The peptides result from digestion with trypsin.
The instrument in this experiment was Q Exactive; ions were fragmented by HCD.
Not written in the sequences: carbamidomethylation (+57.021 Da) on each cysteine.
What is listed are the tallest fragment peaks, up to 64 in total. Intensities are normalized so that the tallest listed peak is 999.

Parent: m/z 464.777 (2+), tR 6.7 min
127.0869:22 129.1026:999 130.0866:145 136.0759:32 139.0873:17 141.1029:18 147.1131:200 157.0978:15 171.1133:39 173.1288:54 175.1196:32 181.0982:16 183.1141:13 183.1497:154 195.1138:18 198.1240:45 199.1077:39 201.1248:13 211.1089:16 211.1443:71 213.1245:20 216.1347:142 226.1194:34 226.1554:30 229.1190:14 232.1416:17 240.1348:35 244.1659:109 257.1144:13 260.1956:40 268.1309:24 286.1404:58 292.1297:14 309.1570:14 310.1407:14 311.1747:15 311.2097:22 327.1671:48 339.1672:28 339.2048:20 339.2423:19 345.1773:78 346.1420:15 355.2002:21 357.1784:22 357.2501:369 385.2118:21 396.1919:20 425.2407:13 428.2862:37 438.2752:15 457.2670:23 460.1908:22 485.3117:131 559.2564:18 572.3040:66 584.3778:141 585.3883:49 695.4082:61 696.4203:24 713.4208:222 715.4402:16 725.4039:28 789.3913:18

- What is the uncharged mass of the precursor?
  It is 927.539 Da, since (m/z − 1.00728) × 2 gives that value.

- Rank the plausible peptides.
  SKEVGAPIK
How sure: 99%
Runners-up: none in contention

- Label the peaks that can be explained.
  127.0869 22 ?
129.1026 999 y1-H2O+
130.0866 145 y1-NH3+
136.0759 32 ?
139.0873 17 ?
141.1029 18 ?
147.1131 200 y1+
157.0978 15 int. VG
171.1133 39 ?
173.1288 54 ?
175.1196 32 ?
181.0982 16 ?
183.1141 13 ?
183.1497 154 int. PI-CO
195.1138 18 ?
198.1240 45 b2-H2O+
199.1077 39 b2-NH3+
201.1248 13 int. EV-CO
211.1089 16 int. EV-H2O
211.1443 71 int. PI
213.1245 20 ?
216.1347 142 b2+
226.1194 34 int. GAP
226.1554 30 ?
229.1190 14 int. EV
232.1416 17 ?
240.1348 35 ?
244.1659 109 ?
257.1144 13 ?
260.1956 40 y2+
268.1309 24 int. EVG-H2O
286.1404 58 int. EVG
292.1297 14 ?
309.1570 14 ?
310.1407 14 ?
311.1747 15 ?
311.2097 22 ?
327.1671 48 b3-H2O+
339.1672 28 ?
339.2048 20 int. GAPI
339.2423 19 y3-H2O+
345.1773 78 b3+
346.1420 15 ?
355.2002 21 ?
357.1784 22 int. EVGA
357.2501 369 y3+
385.2118 21 ?
396.1919 20 ?
425.2407 13 ?
428.2862 37 y4+
438.2752 15 ?
457.2670 23 ?
460.1908 22 ?
485.3117 131 y5+
559.2564 18 ?
572.3040 66 b6+
584.3778 141 y6+
585.3883 49 ?
695.4082 61 y7-H2O+
696.4203 24 ?
713.4208 222 y7+
715.4402 16 ?
725.4039 28 ?
789.3913 18 ?

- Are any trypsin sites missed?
  No cut occurred after K2, so the count is 1.

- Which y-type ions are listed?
  y1, y2, y3, y4, y5, y6 and y7.

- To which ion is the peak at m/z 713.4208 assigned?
  m/z 713.4208 is y7+: the last 7 residues (EVGAPIK), charge 1+.

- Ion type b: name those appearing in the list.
  b2, b3 and b6.